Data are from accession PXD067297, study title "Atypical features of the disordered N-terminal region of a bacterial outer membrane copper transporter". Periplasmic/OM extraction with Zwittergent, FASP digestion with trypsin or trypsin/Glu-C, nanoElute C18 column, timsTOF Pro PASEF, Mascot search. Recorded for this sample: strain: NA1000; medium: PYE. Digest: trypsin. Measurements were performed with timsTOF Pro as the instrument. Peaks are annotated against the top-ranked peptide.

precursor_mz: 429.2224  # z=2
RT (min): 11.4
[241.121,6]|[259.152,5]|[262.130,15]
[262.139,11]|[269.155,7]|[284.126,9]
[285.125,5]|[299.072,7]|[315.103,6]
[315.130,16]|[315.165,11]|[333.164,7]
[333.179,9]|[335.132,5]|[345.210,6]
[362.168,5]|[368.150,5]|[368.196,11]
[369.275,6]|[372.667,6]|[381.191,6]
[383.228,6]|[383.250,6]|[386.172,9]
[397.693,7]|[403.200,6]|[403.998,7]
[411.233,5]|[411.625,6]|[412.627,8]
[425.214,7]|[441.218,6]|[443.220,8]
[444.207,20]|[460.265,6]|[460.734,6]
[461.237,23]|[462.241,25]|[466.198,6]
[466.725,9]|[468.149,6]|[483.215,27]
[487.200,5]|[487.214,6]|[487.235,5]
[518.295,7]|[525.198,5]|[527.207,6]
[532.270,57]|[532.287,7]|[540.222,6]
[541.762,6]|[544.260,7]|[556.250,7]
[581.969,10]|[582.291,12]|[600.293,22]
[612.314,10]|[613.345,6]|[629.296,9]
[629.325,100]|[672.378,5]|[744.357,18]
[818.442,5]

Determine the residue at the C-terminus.
Lysine, written K.

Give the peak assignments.
y2	262.14
internal DPA	284.13
internal QAD	315.13
y6²⁺	315.17
y3	333.18
y4-H2O	443.22
y4-NH3	444.21
y4	461.24
y5	532.27
y6	629.33
y7	744.36

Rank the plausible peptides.
- LDPAQADK - confident

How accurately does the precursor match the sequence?
With a calculated m/z of 429.2218, the error comes to +1.4 ppm.

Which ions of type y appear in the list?
y2, y3, y4, y5, y6 and y7.

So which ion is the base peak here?
Peak m/z 629.325 -> y6: the last 6 residues (PAQADK), charge 1+.

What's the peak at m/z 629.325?
The signal at m/z 629.325 is annotated y6: the last 6 residues (PAQADK), charge 1+.